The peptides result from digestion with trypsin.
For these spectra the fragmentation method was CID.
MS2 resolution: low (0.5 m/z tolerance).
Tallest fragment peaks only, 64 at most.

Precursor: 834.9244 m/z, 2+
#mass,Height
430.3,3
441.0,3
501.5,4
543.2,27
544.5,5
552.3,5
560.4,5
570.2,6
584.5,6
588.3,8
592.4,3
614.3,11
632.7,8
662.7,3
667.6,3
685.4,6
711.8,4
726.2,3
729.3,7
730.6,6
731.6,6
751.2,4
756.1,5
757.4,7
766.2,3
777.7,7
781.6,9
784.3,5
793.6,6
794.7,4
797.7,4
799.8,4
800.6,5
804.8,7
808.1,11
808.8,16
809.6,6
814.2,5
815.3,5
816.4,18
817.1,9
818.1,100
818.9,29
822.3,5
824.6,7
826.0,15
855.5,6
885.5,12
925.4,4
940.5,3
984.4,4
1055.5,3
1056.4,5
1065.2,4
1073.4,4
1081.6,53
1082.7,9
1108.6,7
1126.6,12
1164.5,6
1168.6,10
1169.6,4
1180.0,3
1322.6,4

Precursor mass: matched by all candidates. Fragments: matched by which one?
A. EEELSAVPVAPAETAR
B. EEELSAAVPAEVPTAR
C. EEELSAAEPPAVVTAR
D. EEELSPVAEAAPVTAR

Choose D, EEELSPVAEAAPVTAR. Matches (b and y ions) = 8 for A, 9 for B, 7 for C and 16 for D.

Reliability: 99%
Annotated peaks: 543.2 -> y5 | 570.2 -> b5-H2O | 588.3 -> b5 | 614.3 -> y6 | 766.2 -> b7-H2O | 784.3 -> b7 | 826.0 -> p-H2O++ | 855.5 -> b8 | 885.5 -> y9 | 1055.5 -> b10 | 1081.6 -> y11 | 1082.7 -> y11 isotope | 1108.6 -> b11-H2O | 1126.6 -> b11 | 1168.6 -> y12 | 1169.6 -> y12 isotope | 1322.6 -> b13